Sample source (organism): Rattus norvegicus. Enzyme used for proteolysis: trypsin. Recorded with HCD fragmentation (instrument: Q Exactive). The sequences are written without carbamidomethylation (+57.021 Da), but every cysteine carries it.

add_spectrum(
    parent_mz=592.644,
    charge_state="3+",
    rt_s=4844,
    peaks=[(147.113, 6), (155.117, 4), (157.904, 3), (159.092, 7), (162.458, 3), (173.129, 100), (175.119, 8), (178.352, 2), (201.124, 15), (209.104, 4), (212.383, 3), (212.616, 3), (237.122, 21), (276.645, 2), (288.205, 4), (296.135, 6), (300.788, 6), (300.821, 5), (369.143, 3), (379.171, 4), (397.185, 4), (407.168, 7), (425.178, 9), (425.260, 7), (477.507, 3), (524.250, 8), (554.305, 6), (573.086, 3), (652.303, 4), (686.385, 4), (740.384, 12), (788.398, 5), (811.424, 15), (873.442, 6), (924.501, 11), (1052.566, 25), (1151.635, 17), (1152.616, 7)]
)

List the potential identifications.
TVESAHVQLAWEHIR
Probability correct: 99%

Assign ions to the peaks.
159.092 immonium W
173.129 a2
175.119 y1
201.124 b2
209.104 internal-AH
288.205 y2
296.135 internal-SAH
425.178 internal-ESAH
425.260 y3
554.305 y4
740.384 y5
788.398 y13²⁺
811.424 y6
924.501 y7
1052.566 y8
1151.635 y9

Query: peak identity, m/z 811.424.
The signal at m/z 811.424 corresponds to y6, namely the last 6 residues (AWEHIR), charge 1+.